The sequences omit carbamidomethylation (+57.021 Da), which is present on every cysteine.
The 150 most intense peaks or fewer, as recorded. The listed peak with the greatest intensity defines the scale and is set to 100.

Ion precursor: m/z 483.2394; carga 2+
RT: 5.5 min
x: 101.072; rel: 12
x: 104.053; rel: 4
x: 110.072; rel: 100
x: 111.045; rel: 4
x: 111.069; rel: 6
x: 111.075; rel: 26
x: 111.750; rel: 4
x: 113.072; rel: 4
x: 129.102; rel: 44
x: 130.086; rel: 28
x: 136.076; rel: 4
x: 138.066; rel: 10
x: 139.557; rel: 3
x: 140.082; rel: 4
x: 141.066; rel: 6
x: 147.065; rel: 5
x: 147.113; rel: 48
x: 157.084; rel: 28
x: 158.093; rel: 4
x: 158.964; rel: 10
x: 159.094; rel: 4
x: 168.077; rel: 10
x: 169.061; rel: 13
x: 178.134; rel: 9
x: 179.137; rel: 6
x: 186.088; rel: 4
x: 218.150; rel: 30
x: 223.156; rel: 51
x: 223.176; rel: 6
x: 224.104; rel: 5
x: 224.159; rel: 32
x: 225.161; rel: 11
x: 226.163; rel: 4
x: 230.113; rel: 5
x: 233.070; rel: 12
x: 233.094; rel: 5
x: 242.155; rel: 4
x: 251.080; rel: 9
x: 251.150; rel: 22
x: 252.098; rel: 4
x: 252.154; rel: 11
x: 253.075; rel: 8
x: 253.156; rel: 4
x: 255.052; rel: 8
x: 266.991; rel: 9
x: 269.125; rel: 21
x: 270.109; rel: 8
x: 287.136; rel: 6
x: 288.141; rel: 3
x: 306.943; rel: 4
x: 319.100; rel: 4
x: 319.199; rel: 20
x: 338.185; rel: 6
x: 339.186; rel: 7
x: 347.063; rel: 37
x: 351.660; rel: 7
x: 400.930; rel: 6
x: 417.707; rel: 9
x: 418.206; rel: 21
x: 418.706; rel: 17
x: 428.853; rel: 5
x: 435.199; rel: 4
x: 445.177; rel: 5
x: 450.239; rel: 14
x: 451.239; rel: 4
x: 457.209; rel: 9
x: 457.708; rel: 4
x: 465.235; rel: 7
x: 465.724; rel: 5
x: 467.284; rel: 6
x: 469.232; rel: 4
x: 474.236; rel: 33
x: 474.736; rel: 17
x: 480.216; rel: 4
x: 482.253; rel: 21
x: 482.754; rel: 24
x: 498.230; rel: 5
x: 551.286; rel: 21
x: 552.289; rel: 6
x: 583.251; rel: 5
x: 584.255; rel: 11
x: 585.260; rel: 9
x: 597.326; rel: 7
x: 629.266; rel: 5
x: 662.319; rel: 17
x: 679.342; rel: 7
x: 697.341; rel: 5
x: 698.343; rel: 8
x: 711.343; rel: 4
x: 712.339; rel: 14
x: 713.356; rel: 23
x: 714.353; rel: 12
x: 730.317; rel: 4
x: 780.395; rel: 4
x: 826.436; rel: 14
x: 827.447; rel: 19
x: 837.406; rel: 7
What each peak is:
a1: 101.072
immonium M: 104.053
y1-H2O: 129.102
y1-NH3: 130.086
y1: 147.113
a2: 158.093
b2-H2O: 168.077
b2-NH3: 169.061
b2: 186.088
y2: 218.150
b3-H2O: 269.125
b3-NH3: 270.109
b3: 287.136
y3: 319.199
y4: 450.239
y4 iso1: 451.239
p-H2O²⁺: 474.236
p-H2O²⁺ iso1: 474.736
b5-H2O: 498.230
y5: 551.286
y5 iso1: 552.289
b6-H2O: 629.266
y6-NH3: 662.319
y6: 679.342
b7-H2O: 730.317
y7: 780.395
Candidates:
1. QGTQTMTAK 99%
Modified residues: none | Molecular formula: C38H68N12O15S | Calculated monoisotopic mass: 964.4648 Da | Mass error: -0.6 ppm | Backbone bonds with an ion: 7 of 8 | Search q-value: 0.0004 | Protein: Complement C3 isoform X1 (LOC106564830, A0A1S3L7F1) | Residues: 434-442 | Taxon: Salmo salar | Order not fixed by the main ion series: Q1-G2

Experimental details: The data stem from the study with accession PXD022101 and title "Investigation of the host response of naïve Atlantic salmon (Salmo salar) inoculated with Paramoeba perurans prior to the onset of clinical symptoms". Sample species: Salmo salar. Naive Atlantic salmon were challenged with the amoeba Paramoeba perurans, the cause of amoebic gill disease, and gill and serum were sampled from unchallenged controls and at 2, 3, 4, 7, 9, 11 and 14 days post-inoculation (four fish per timepoint). Label-free proteomics compared each timepoint with naive controls to characterise the early host immune response. This deposit holds serum runs only. Recorded for this sample: material: blood serum. For digestion, trypsin was used. The spectra come from Q Exactive, and fragmentation was by HCD.